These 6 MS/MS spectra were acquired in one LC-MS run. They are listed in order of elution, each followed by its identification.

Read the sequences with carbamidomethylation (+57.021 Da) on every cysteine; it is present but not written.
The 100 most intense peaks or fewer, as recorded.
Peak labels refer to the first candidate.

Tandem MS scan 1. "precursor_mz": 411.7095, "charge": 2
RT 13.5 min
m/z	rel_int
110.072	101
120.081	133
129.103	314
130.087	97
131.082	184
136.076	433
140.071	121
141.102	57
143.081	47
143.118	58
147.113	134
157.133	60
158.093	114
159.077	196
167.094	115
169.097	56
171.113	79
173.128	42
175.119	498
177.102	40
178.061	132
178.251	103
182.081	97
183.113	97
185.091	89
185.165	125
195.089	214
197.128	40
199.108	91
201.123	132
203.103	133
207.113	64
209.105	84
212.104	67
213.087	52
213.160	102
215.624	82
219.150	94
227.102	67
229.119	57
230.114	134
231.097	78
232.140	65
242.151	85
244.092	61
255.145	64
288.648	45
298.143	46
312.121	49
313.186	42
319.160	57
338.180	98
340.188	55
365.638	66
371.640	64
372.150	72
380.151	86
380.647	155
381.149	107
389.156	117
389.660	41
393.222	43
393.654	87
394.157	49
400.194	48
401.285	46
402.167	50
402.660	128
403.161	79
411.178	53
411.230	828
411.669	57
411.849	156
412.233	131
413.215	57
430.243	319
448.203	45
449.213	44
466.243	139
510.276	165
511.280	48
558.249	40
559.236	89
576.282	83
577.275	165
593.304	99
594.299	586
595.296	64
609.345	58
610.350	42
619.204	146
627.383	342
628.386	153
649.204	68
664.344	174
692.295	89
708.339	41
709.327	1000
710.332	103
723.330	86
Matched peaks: 131.082 is a2, 136.076 is imm Y, 158.093 is y1-NH3, 159.077 is b2, 175.119 is y1, 207.113 is y4-NH3++, 212.104 is b3-H2O, 215.624 is y4++, 230.114 is b3, 232.140 is y2, 412.233 is y4-H2O, 430.243 is y4, 576.282 is y5-NH3, 593.304 is y5, 664.344 is y6
Peptide: SAAYPTGR (95%)
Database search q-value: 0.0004

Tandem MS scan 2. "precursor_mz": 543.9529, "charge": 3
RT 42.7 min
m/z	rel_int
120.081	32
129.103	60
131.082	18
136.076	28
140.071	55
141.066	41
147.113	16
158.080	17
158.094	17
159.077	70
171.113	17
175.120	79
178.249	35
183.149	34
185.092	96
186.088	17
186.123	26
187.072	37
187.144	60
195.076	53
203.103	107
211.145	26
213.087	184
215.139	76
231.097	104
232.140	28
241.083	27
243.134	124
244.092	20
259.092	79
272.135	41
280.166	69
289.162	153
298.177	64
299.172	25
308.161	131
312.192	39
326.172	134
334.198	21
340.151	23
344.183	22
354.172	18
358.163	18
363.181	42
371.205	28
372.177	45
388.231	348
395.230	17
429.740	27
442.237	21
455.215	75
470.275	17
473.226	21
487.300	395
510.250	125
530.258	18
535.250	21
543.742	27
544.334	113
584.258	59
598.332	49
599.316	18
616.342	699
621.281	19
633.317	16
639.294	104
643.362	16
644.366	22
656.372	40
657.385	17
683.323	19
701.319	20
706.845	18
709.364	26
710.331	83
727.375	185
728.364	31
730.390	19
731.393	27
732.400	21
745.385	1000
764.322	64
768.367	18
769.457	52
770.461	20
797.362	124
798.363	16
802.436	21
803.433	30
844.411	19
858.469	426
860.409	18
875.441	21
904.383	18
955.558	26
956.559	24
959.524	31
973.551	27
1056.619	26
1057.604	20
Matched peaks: 129.103 is y1-H2O, 147.113 is y1, 159.077 is a2, 187.072 is b2, 244.092 is b3, 442.237 is y4, 656.372 is y6, 769.457 is y7, 770.461 is y7 13C, 955.558 is y9, 956.559 is y9 13C
Peptide: GEGASATTSVLTLTGHK (90%)
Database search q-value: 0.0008
Source protein: Prenylated flavin chaperone LpdD-like domain-containing protein (Moth_0100, Q2RMA0)
Apparently also in the isolation window: GKYDANDASAEFMGR (3+, m/z 544.58): 175.120 is y1, 186.123 is b2, 232.140 is y2, 363.181 is y3, 510.250 is y4, 535.250 is b5, 639.294 is y5, 710.331 is y6, 764.322 is b7, 797.362 is y7

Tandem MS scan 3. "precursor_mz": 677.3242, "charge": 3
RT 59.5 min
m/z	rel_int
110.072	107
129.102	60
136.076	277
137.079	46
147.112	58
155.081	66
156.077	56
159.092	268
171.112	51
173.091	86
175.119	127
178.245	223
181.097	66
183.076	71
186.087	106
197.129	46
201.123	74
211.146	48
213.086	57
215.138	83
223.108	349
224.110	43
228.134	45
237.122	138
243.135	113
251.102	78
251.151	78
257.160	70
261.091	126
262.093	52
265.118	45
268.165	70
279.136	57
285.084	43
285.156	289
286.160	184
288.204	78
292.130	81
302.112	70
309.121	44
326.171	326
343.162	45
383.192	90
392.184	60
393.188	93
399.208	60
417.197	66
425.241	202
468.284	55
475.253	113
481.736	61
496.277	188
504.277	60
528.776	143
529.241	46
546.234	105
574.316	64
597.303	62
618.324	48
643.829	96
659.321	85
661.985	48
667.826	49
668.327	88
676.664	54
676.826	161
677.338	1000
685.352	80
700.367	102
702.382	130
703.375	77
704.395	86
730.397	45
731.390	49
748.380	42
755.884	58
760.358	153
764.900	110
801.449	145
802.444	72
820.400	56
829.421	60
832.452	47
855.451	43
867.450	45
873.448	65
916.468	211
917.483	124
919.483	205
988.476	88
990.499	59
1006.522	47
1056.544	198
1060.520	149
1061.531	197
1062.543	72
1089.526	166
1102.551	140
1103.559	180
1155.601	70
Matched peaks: 110.072 is imm H, 173.091 is a2, 175.119 is y1, 183.076 is b2-H2O, 288.204 is y2, 504.277 is y4, 528.776 is y9++, 643.829 is y11++, 700.367 is y12++, 704.395 is y6, 755.884 is y13-H2O++, 764.900 is y13++, 820.400 is y14-H2O++, 829.421 is y14++, 832.452 is y7, 919.483 is y8, 1056.544 is y9, 1155.601 is y10
Peptide: EAGDEEIMVHSQSISELR (99%)
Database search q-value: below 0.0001
Apparently also in the isolation window: SYWDVQVAQEK (2+, m/z 676.83): 147.112 is y1, 251.102 is b2, 475.253 is y4, 574.316 is y5, 702.382 is y6, 801.449 is y7, 916.468 is y8, 1102.551 is y9

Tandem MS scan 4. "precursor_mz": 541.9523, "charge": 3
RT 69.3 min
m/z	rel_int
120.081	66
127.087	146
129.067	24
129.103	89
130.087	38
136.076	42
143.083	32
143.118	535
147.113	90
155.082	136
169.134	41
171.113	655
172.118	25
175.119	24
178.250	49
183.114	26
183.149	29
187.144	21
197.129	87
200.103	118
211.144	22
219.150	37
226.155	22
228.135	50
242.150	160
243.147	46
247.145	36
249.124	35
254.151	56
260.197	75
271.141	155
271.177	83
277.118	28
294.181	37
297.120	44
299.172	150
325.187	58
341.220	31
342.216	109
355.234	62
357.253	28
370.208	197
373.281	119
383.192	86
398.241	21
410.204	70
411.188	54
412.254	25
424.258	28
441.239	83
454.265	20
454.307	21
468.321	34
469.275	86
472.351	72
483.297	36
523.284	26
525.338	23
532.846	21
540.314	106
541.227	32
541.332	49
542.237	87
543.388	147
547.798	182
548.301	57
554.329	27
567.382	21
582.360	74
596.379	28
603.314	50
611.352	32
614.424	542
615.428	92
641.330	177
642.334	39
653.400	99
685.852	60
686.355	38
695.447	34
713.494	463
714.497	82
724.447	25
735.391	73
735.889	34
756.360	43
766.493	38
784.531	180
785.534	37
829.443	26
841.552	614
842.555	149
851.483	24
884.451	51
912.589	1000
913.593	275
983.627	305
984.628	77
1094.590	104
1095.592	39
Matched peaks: 120.081 is imm F, 127.087 is a2, 129.103 is y1-H2O, 130.087 is y1-NH3, 136.076 is imm Y, 147.113 is y1, 155.082 is b2, 226.155 is a3, 254.151 is b3, 294.181 is y2, 547.798 is y9++, 548.301 is y9++ 13C, 603.314 is y10-H2O++, 641.330 is y5, 642.334 is y5 13C, 685.852 is y11++, 686.355 is y11++ 13C, 735.391 is y12++, 735.889 is y12++ 13C, 756.360 is y6, 884.451 is y7, 1094.590 is y9, 1095.592 is y9 13C
Peptide: GPVFEPLKDPSYFK (90%)
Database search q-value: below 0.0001
Apparently also in the isolation window: VAAGAVAAVLLK (2+, m/z 541.85): 171.113 is b2, 242.150 is b3, 260.197 is y2, 299.172 is b4, 370.208 is b5, 373.281 is y3, 469.275 is b6, 472.351 is y4, 540.314 is b7, 543.388 is y5, 611.352 is b8, 614.424 is y6, 713.494 is y7, 784.531 is y8, 841.552 is y9, 912.589 is y10, 983.627 is y11

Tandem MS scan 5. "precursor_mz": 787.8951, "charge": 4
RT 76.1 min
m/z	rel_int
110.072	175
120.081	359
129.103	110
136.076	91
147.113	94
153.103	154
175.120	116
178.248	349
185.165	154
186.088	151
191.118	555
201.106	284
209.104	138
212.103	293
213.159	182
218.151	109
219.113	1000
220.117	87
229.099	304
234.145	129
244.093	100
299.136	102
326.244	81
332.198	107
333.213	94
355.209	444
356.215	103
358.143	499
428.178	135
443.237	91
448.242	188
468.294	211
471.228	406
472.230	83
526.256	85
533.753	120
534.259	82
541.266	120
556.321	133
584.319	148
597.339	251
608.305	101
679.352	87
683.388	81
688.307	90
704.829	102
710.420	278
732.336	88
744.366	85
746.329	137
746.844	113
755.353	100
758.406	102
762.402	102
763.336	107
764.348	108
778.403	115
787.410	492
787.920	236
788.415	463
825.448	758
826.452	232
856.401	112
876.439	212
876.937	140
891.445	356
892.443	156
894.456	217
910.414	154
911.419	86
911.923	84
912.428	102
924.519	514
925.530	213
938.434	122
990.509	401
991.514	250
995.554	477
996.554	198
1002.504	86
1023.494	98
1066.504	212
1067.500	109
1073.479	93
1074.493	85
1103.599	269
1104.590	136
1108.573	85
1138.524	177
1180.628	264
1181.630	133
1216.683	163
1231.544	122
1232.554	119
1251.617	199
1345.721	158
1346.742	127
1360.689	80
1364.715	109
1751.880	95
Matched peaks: 110.072 is imm H, 120.081 is imm F, 129.103 is y1-H2O, 147.113 is y1, 186.088 is int QG, 191.118 is a2, 201.106 is b2-H2O, 209.104 is int HA, 212.103 is int PN, 218.151 is y2, 219.113 is b2, 220.117 is b2 13C, 229.099 is int PM, 299.136 is int PNS, 332.198 is b3, 355.209 is y3, 356.215 is y3 13C, 428.178 is int PNSE, 468.294 is y4, 541.266 is int PNSEI, 597.339 is y5, 710.420 is y6, 762.402 is y15++, 825.448 is y7, 826.452 is y7 13C, 876.439 is y17++, 876.937 is y17++ 13C, 912.428 is b17-NH3++, 924.519 is y8, 925.530 is y8 13C, 995.554 is y9, 996.554 is y9 13C, 1180.628 is y11, 1181.630 is y11 13C, 1251.617 is b11-H2O, 1751.880 is y17
Peptide: FALPNSEIM[Oxidation]IHQPMGGTQGQAVDIEIHAK (98%)
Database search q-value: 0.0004

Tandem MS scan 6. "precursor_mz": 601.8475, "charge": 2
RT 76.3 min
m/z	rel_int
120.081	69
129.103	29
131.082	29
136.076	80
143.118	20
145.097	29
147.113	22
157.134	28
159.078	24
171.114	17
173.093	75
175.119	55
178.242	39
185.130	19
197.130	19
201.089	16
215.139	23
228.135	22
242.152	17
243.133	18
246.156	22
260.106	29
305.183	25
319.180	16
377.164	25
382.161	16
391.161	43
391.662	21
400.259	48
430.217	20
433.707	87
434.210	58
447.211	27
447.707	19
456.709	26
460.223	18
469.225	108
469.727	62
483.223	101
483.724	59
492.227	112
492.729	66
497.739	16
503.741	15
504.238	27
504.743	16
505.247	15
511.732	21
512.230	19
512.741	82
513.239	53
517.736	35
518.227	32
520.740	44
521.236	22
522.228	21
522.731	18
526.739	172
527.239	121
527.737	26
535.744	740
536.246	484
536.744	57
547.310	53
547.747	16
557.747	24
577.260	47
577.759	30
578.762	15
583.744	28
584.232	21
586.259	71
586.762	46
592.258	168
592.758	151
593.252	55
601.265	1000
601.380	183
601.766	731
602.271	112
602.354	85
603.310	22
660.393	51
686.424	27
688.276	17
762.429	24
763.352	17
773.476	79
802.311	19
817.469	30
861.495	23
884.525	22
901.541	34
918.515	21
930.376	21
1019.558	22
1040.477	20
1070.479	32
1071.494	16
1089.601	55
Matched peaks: 129.103 is y1-H2O, 143.118 is a2, 147.113 is y1, 171.114 is b2, 305.183 is y3, 430.217 is b4, 547.310 is y5, 660.393 is y6, 773.476 is y7, 884.525 is y8-NH3, 901.541 is y8, 1089.601 is y10
Peptide: LGMQLILEGTK (90%)
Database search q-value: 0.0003
Apparently also in the isolation window: ALTTMGILEVR (2+, m/z 602.35): 175.119 is y1, 185.130 is b2, 686.424 is y6, 817.469 is y7, 918.515 is y8, 1019.558 is y9

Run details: This one is from Moorella thermoacetica ATCC 39073. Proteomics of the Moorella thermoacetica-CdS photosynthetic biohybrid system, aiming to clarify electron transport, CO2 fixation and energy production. Sample conditions: strain: ATCC 39073. The enzyme used for digestion was trypsin. The peptide ions were fragmented by HCD; the mass spectrometer was Orbitrap Fusion Lumos.